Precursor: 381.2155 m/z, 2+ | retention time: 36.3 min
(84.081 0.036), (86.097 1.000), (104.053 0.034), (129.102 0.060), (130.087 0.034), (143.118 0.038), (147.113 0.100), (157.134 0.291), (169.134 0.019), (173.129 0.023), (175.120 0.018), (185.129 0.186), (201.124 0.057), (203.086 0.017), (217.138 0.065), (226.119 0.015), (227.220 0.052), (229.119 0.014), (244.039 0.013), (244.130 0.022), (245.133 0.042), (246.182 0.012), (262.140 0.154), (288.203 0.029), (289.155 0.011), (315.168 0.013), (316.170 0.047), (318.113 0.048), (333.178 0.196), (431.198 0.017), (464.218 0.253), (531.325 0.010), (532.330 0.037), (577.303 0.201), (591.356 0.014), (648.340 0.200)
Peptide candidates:
1) LAIMADK 0.99
Mods: none | Formula: C33H60N8O10S | Mass error: +1.5 ppm | Share of listed intensity explained: 90% | Measured neutral mass: 760.416 Da | Order not fixed by the main ion series: none
Explained peaks: imm K-NH3 (84.081) | imm L/I (86.097) | imm M (104.053) | y1-H2O (129.102) | y1-NH3 (130.087) | y1 (147.113) | a2 (157.134) | b2 (185.129) | internal MA (203.086) | internal IM-CO (217.138) | y2-H2O (244.130) | internal IM (245.133) | y2 (262.140) | y5++ (289.155) | y3-H2O (315.168) | internal AIM (316.170) | internal MAD (318.113) | y3 (333.178) | internal IMAD (431.198) | y4 (464.218) | y5 (577.303) | y6 (648.340)

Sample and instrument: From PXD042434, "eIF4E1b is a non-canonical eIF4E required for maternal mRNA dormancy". Material from Danio rerio was analysed. Proteolysis was carried out with trypsin. MS/MS fragmentation: HCD.